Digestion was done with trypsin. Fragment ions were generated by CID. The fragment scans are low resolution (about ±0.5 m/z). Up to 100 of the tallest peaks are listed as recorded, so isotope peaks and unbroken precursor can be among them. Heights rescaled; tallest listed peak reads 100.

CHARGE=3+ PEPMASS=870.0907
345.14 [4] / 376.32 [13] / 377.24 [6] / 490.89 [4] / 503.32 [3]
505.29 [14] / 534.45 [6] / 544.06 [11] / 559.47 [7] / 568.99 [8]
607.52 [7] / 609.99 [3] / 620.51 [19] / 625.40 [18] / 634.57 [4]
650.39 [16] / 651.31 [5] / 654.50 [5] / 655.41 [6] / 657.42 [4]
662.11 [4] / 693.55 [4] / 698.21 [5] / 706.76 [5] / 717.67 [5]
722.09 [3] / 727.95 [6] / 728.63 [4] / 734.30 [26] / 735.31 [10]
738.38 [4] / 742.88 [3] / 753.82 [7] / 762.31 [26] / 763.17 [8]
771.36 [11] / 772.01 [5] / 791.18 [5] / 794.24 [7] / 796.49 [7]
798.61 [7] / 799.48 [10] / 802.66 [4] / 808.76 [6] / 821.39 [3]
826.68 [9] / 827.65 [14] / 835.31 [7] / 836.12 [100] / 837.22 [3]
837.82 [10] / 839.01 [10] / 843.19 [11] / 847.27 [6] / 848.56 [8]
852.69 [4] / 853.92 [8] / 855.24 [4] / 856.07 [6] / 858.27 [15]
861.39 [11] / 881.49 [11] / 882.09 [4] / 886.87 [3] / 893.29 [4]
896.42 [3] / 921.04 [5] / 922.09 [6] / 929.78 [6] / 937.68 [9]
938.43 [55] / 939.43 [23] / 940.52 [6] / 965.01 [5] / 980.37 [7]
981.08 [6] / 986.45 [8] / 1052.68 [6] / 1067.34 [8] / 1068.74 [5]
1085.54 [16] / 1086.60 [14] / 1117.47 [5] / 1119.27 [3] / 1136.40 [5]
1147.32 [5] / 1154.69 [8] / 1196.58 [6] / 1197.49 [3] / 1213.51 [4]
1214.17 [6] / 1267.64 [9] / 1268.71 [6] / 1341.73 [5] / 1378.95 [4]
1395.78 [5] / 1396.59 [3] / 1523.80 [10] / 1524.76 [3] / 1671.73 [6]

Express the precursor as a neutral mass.
By the relation M = (m/z − 1.00728) × 3, M is 2607.250 Da.

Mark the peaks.
376.32 [y_1+] | 505.29 [y_2+] | 620.51 [y_3+] | 734.30 [y_4+] | 881.49 [y_5+] | 938.43 [y_6+] | 1085.54 [y_7+] | 1213.51 [y_8+] | 1341.73 [y_9+] | 727.95 [y_10++] | 771.36 [y_11++] | 345.14 [b_1+] | 503.32 [b_3+] | 650.39 [b_4+] | 1067.34 [b_8+] | 1154.69 [b_9+] | 1267.64 [b_10+] | 1395.78 [b_11+] | 1523.80 [b_12+] | 836.12 [b_13++] | 1052.68 [b_17++] | 1196.58 [y_8-NH3+] | 568.99 [b_9-H2O++] | 625.40 [b_10-H2O++] | 762.31 [b_12++ or y_11-H2O++] | 651.31 [b_4+ isotope] | 735.31 [y_4+ isotope] | 939.43 [y_6+ isotope] | 1197.49 [y_8-NH3+ isotope] | 1268.71 [b_10+ isotope] | 1396.59 [b_11+ isotope] | 1524.76 [b_12+ isotope]

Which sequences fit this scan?
[+229.1629]-DTGFSQDSSLQQFGFNDEK[+229.1629], 99%

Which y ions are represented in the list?
y1, y2, y3, y4, y5, y6, y7, y8, y9, y10 and y11.

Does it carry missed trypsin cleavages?
Count: 0.

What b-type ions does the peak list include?
b1, b3, b4, b8, b9, b10, b11, b12, b13 and b17.

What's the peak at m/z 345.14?
m/z 345.14 = b_1+; the first residue (D), charge 1+.